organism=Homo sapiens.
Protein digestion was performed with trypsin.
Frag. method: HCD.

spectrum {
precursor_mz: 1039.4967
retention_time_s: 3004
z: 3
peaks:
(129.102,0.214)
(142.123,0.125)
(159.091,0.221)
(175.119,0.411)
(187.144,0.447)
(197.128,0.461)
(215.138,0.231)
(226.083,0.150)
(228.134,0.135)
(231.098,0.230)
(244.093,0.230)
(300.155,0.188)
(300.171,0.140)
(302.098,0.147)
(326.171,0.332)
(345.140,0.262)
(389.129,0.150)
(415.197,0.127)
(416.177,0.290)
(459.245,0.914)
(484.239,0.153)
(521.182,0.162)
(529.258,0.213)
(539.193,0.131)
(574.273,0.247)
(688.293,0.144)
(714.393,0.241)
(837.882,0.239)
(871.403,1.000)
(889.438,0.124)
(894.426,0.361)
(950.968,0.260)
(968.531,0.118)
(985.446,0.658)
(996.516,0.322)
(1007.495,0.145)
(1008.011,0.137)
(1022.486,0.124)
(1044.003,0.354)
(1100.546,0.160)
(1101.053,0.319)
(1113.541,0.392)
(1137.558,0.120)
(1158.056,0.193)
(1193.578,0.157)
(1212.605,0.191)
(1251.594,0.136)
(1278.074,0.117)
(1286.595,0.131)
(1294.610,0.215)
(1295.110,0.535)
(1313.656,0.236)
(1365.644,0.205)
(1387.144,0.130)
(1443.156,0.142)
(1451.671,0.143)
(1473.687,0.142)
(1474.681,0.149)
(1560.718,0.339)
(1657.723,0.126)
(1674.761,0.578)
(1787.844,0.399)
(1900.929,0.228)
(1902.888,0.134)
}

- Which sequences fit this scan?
    ITENASDADLWLLNSC(+57.02)TVKNPAEDHFR	99%

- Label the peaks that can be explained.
  871.40: y7
459.25: y3
985.45: y8
1674.76: y14
1295.11: y22++ M+1
197.13: b2-H2O
187.14: a2
175.12: y1
1787.84: y15
1113.54: y9
894.43: y15++
1044.00: y17++
1560.72: y13
326.17: b3-H2O
1101.05: y18++ M+1
416.18: int TENA
345.14: int TEN
950.97: y16++
574.27: y4
837.88: y14++
1313.66: y11
215.14: b2
231.10: int TE
244.09: int EN
1900.93: y16
159.09: Imm-W
1294.61: y22++
529.26: b5
1158.06: y19++
1212.61: y10
300.16: int ADL
1100.55: y18++
1193.58: y20++
226.08: int EN-H2O
389.13: int SDAD
1474.68: y12 M+1
302.10: int DAD
1451.67: y25++
1443.16: y25-NH3++
1473.69: y12
300.17: int LW
228.13: int LN
1387.14: y24++
415.20: int DLW
1657.72: y14-NH3